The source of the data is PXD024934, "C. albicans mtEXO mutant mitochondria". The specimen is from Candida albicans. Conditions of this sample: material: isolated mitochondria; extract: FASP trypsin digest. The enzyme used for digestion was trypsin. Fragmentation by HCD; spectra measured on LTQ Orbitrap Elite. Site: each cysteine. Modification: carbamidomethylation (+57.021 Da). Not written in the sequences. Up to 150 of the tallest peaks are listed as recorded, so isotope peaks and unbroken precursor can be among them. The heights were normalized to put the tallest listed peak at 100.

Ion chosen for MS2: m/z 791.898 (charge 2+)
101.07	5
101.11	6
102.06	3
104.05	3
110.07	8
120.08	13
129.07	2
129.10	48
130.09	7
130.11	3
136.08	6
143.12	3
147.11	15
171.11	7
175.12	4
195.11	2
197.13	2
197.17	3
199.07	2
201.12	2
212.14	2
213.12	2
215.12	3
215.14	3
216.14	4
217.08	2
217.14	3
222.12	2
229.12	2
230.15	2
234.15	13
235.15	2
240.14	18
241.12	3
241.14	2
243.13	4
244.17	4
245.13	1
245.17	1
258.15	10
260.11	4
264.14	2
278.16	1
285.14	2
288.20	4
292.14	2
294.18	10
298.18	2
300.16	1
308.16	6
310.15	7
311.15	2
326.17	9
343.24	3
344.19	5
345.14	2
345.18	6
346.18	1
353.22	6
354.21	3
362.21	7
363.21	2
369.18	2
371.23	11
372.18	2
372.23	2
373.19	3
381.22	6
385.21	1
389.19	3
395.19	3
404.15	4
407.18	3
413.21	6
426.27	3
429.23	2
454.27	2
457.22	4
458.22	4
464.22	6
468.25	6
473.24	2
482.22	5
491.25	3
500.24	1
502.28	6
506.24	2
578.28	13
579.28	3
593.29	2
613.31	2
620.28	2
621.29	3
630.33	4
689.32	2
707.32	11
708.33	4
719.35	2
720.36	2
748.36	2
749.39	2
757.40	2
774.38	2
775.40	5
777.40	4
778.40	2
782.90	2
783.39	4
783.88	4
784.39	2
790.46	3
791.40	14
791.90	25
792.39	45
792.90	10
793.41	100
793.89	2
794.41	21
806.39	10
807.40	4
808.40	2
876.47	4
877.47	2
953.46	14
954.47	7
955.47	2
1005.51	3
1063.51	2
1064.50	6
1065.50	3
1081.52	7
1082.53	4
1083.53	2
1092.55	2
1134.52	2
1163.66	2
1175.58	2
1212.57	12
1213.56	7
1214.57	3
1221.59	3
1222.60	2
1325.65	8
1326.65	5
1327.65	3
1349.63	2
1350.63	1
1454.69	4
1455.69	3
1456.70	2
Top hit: KEIMQFVESEQSK
Confidence: 99%
Molecular formula: C68H111N17O24S; Monoisotopic mass: 1581.7709 Da; Explained intensity: 60%; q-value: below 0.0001; From protein: Mitochondrial import inner membrane translocase subunit TIM8 (TIM8, Q59MI8); Residues: 18-30; Measured neutral mass: 1581.781 Da; Order not shown by the fragments: none
Ions assigned: y1-18 = 129.10, prec^2+ iso1 = 792.39, prec^2+ = 791.90, b2-18 = 240.14, y1 = 147.11, y8 = 953.46, y2 = 234.15, y5 = 578.28, imm(F) = 120.08, y10 = 1212.57, y6 = 707.32, b3 = 371.23, prec^2+ iso2 = 792.90, y7 = 806.39, b2 = 258.15, y11 = 1325.65, y1-17 = 130.09, y8 iso1 = 954.47, y10 iso1 = 1213.56, y9 = 1081.52, y3 = 362.21, b3-18 = 353.22, y3-17 = 345.18, y9-17 = 1064.50, b4 = 502.28, a1 = 101.11, y11 iso1 = 1326.65, imm(Q) = 101.07, y3-18 = 344.19, internal-MQ = 260.11, y9 iso1 = 1082.53, y7 iso1 = 807.40, prec-17^2+ = 783.39, y12 = 1454.69, b6 = 777.40, y6 iso1 = 708.33, internal-EI = 243.13, prec-17^2+ iso1 = 783.88, y2-18 = 216.14, b5 = 630.33, b7 = 876.47, imm(M) = 104.05, y9-17 iso1 = 1065.50, y12 iso1 = 1455.69, internal-EI-28 = 215.14, y4 = 491.25, y10 iso2 = 1214.57, y11 iso2 = 1327.65, internal-IM-28 = 217.14, y5 iso1 = 579.28, b2-17 = 241.12, b10 = 1221.59, y1-18 iso1 = 130.11, internal-MQF = 407.18, imm(E) = 102.06, internal-IMQ = 373.19, b3-17 = 354.21, b8 = 1005.51, a3 = 343.24, y6-18 = 689.32, internal-ES = 217.08, internal-ES-18 = 199.07, y8 iso2 = 955.47, internal-VE-28 = 201.12, b3 iso1 = 372.23, internal-MQFV = 506.24, prec-18^2+ = 782.90, prec-17^2+ iso2 = 784.39, y12 iso2 = 1456.70, y4-18 = 473.24, b7 iso1 = 877.47, internal-SEQ = 345.14, b9 = 1092.55, b10 iso1 = 1222.60, y9-18 = 1063.51, b5-17 = 613.31, b6 iso1 = 778.40, y2 iso1 = 235.15, y7 iso2 = 808.40, a2 = 230.15, y9 iso2 = 1083.53, y3 iso1 = 363.21, internal-VE = 229.12, y3-17 iso1 = 346.18, internal-IM = 245.13